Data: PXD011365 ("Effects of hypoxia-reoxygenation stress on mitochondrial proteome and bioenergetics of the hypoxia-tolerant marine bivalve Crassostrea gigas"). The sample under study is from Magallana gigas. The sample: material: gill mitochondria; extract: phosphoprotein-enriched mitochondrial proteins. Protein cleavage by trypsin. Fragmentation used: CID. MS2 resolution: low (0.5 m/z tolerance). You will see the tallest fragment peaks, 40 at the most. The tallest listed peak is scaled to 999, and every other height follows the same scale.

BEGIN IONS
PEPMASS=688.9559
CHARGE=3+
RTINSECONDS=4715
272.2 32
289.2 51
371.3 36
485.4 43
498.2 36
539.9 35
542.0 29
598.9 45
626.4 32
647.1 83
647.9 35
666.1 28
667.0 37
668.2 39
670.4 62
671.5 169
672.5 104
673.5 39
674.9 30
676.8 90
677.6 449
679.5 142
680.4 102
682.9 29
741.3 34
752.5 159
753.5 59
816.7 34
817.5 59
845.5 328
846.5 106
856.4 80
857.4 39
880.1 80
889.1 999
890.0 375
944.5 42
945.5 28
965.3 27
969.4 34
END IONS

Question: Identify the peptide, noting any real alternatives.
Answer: C(+57.02)QSGEC(+57.02)FNLIDDKYC(+57.02)R (near certain, 99%)

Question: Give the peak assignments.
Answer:
b2	289.2
y5 2+	371.3
y7 2+	485.4
y3	498.2
y8 2+	542.0
y9 2+	598.9
y4	626.4
y5	741.3
y11 2+	752.5
y13 2+	845.5
y6	856.4
y6 isotope	857.4
y14-H2O 2+	880.1
y14 2+	889.1
b8-H2O	965.3
y7	969.4

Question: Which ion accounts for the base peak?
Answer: m/z 889.1 is labelled y14 2+, which refers to the last 14 residues (SGECFNLIDDKYCR), charge 2+.